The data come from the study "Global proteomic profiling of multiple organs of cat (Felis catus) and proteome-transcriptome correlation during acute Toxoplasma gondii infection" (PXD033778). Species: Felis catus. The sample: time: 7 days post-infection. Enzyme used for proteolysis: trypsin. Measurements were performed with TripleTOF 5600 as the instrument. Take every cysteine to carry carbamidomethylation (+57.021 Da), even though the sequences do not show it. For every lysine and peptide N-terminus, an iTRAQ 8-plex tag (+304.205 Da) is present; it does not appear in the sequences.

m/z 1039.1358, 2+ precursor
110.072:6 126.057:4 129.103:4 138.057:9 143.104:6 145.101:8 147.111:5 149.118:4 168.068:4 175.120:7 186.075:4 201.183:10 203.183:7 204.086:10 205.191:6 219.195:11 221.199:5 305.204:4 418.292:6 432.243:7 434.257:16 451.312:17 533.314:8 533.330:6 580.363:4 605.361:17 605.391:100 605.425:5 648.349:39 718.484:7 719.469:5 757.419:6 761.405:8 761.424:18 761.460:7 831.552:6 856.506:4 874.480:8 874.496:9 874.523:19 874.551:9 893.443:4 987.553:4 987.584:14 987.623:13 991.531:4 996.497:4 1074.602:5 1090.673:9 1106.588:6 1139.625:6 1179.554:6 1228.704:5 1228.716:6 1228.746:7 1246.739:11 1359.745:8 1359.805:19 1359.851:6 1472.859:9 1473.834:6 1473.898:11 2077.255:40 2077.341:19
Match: EVDILISTALIPGK [99%]
Modifications: only the fixed ones; Chemical formula: C81[13C]14H165N21[15N]2O27; Monoisotopic mass: 2076.2656 Da; Cleavages seen: 10 of 13; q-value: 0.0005; Source protein: proton-translocating NAD(P)(+) transhydrogenase (NNT, A0ABI7ZK95); Organism: Felis catus; Neutral mass: 2076.257 Da
Annotated peaks: {"y3+": 605.391, "b3+": 648.349, "b10+": 1359.805, "b5+": 874.523, "b4+": 761.424, "y1+": 451.312, "b1+": 434.257, "b6+": 987.584, "b9+": 1246.739, "b11+": 1472.859, "y8+": 1090.673, "y4+": 718.484, "b2+": 533.330, "y5+": 831.552, "b9-H2O+": 1228.704, "b5-H2O+": 856.506}